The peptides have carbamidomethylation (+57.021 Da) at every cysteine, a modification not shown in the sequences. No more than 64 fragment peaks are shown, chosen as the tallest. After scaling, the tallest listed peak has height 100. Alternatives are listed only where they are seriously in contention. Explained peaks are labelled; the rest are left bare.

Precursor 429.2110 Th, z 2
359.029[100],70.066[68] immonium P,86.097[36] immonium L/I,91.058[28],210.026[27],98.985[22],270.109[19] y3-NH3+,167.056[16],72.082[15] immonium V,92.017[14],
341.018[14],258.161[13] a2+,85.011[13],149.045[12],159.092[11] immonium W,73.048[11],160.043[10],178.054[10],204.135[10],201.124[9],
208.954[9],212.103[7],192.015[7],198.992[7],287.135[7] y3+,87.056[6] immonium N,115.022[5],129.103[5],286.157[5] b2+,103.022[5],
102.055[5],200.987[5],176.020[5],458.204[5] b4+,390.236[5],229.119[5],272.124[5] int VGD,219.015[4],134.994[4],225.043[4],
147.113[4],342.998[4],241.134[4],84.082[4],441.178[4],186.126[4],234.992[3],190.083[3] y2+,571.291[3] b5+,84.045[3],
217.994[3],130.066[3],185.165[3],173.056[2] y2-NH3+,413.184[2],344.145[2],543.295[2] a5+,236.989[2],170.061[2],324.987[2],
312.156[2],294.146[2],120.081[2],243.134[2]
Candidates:
#1 WVGDLPNG, 0.50
#2 something else, 0.50

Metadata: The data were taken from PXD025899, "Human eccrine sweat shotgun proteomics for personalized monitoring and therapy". organism=Homo sapiens. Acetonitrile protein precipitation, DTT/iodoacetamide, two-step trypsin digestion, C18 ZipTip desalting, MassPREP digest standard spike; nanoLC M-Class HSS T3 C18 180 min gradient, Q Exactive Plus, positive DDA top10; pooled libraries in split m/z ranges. Enzyme used for proteolysis: trypsin. The data come from Q Exactive Plus. Fragment peaks have been charge-reduced to 1+ wherever their charge could be determined.